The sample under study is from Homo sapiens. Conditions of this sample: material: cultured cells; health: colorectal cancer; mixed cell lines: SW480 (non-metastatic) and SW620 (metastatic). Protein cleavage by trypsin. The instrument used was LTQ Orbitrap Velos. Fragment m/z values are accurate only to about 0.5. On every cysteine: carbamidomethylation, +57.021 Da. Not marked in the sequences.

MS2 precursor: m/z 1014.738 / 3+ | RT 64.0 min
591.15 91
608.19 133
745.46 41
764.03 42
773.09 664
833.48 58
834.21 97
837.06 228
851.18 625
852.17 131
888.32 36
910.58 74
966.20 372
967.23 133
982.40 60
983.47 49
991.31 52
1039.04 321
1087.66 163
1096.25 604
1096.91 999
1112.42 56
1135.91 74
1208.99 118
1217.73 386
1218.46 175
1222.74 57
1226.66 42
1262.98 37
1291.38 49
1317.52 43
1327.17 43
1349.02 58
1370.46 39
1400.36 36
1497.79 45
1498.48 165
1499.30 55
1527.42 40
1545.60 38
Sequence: GCQDFGWDPCFQPDGYEQTYAEM[+15.9949]PK - 0.90
Formula: C133H180N32O45S3
Theoretical neutral mass: 3041.1942 Da
Intensity explained: 73%
Backbone bonds with an ion: 10 of 24
Protein: Inosine triphosphate pyrophosphatase (ITPA, Q9BY32)
Species: Homo sapiens
Order not fixed by the main ion series: G1-Q3, G6-W7, P9-C10, P13-Y16, E17-Y20, A21-K25
Explained peaks:
591.15 91 y5
608.19 133 b5
745.46 41 unknown
764.03 42 unknown
773.09 664 y13++
833.48 58 unknown
834.21 97 b7-NH3
837.06 228 y14++
851.18 625 b7
852.17 131 b7 13C
888.32 36 unknown
910.58 74 y15++
966.20 372 b8 or b16++
967.23 133 unknown
982.40 60 unknown
983.47 49 unknown
991.31 52 unknown
1039.04 321 y17++
1087.66 163 y18-H2O++ or y18-NH3++
1096.25 604 unknown
1096.91 999 y18++
1112.42 56 y9
1135.91 74 b19-H2O++
1208.99 118 y20-H2O++
1217.73 386 unknown
1218.46 175 y20++
1222.74 57 unknown
1226.66 42 b20++
1262.98 37 unknown
1291.38 49 y21++
1317.52 43 b22-H2O++
1327.17 43 unknown
1349.02 58 y22++
1370.46 39 b11
1400.36 36 unknown
1497.79 45 unknown
1498.48 165 b12
1499.30 55 b12 13C
1527.42 40 unknown
1545.60 38 unknown